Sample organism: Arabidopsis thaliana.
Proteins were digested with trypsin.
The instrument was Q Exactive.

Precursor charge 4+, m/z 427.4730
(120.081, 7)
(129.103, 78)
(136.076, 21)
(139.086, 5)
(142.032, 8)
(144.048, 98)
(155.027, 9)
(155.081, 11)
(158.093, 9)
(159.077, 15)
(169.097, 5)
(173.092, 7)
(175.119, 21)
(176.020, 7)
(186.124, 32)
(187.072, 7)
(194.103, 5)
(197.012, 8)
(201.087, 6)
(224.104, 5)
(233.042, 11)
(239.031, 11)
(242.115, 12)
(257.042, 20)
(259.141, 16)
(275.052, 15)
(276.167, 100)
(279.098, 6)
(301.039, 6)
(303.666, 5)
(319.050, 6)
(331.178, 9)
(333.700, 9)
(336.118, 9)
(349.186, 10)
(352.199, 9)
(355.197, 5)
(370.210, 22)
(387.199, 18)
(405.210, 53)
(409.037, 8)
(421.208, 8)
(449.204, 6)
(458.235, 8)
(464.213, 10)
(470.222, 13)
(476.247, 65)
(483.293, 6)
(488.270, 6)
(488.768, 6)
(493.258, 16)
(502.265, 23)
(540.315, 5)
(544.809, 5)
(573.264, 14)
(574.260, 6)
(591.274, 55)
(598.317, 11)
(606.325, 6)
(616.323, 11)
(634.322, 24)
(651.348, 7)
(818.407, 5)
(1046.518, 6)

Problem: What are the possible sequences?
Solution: GKYDGLKPGSLDAETR (99%)

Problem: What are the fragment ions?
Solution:
m/z 175.12: y1
m/z 276.17: y2
m/z 405.21: y3
m/z 476.25: y4
m/z 591.27: y5
m/z 186.12: b2
m/z 349.19: b3
m/z 464.21: b4
m/z 634.32: b6
m/z 502.27: b10 2+
m/z 616.32: b12 2+
m/z 158.09: y1-NH3
m/z 259.14: y2-NH3
m/z 387.20: y3-H2O
m/z 194.10: y3-H2O 2+
m/z 458.24: y4-H2O
m/z 573.26: y5-H2O
m/z 169.10: b2-NH3
m/z 331.18: b3-H2O
m/z 493.26: b10-H2O 2+
m/z 606.33: a6
m/z 155.08: int. PG
m/z 159.08: int. DA-CO
m/z 173.09: int. AE-CO
m/z 187.07: int. DA
m/z 201.09: int. AE
m/z 224.10: int. PGS-H2O
m/z 242.12: int. PGS
m/z 279.10: int. YD
m/z 336.12: int. YDG
m/z 355.20: int. PGSL
m/z 370.21: int. KPGS
m/z 449.20: int. YDGL
m/z 470.22: int. PGSLD
m/z 136.08: immonium Y

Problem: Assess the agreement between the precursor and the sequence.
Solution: The m/z calculates to 427.4732, so the error is -0.4 ppm.

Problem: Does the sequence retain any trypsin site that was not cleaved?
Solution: 1 altogether: after K2.